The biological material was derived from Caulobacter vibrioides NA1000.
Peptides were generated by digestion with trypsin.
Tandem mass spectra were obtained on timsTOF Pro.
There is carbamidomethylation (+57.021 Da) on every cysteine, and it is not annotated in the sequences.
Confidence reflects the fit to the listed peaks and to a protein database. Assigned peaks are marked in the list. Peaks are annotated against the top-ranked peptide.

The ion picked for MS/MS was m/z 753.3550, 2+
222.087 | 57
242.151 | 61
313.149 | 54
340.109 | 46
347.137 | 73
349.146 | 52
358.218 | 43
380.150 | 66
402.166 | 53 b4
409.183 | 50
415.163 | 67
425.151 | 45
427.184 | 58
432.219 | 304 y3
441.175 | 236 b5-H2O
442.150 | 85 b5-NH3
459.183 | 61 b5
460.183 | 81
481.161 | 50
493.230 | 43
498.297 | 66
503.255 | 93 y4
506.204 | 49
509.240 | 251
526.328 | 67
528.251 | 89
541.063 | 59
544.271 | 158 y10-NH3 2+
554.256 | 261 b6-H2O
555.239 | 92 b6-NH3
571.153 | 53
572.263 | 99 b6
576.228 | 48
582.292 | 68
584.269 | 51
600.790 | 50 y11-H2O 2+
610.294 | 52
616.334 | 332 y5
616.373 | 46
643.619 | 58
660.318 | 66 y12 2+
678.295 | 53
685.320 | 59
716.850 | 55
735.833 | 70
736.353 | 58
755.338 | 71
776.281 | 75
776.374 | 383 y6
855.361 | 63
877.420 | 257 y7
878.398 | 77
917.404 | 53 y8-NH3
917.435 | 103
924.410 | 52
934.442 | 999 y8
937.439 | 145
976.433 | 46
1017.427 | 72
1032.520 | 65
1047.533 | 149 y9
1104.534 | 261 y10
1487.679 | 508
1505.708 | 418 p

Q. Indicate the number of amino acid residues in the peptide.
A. Residue count: 14.

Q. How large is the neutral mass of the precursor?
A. The value is 1504.695 Da, the product of (m/z − 1.00728) and 2.

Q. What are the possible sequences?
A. {"EGTNGIGTCLAEQR": "99%"}

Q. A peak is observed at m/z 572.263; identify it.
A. Ion b6 is the peak at m/z 572.263: the first 6 residues (EGTNGI), charge 1+.

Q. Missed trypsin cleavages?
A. There are none.

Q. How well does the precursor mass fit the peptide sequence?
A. With a calculated m/z of 753.3543, the error comes to +1.0 ppm.

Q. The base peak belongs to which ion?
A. m/z 934.442 is due to y8, that is, the last 8 residues (GTCLAEQR), charge 1+.